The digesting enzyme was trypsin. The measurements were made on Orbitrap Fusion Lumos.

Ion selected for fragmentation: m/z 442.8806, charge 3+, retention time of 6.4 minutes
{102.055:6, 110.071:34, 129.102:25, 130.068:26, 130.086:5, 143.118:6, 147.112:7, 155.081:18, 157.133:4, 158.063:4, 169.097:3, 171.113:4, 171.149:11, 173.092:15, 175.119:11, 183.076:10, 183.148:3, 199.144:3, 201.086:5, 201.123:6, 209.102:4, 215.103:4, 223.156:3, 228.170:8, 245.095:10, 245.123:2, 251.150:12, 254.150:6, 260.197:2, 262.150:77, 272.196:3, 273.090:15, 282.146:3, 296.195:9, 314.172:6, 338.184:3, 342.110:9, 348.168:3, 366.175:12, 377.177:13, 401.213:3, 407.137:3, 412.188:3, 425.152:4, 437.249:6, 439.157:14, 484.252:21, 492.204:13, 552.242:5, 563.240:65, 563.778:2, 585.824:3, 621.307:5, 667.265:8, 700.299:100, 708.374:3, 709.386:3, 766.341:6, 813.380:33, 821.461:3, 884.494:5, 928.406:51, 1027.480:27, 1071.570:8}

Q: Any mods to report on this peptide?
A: No, there is none to report.

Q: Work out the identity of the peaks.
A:
a1: 102.055
immonium H: 110.071
AV-CO internal: 143.118
AV internal: 171.113
VV-CO internal: 171.149
a2: 173.092
y1: 175.119
b2-H2O: 183.076
VV internal: 199.144
b2: 201.086
HA internal: 209.102
VD internal: 215.103
LH-CO internal: 223.156
y2-NH3: 245.123
LH internal: 251.150
y2: 262.150
b3-H2O: 282.146
VVD internal: 314.172
DLH internal: 366.175
y3: 377.177
HADD internal: 439.157
y4: 492.204
y5: 563.240
y10++: 563.778
y6: 700.299
y7: 813.380
y8: 928.406
y9: 1027.480

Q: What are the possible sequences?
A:
  EAVVDLHADDSR, probability 0.99

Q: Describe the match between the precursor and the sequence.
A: By calculation the m/z is 442.8810, which means an error of -0.9 ppm.

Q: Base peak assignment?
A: That's y6 at m/z 700.299, in other words the last 6 residues (HADDSR), charge 1+.

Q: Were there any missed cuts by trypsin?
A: No site was missed.

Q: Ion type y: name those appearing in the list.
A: y1, y2, y3, y4, y5, y6, y7, y8, y9 and y10.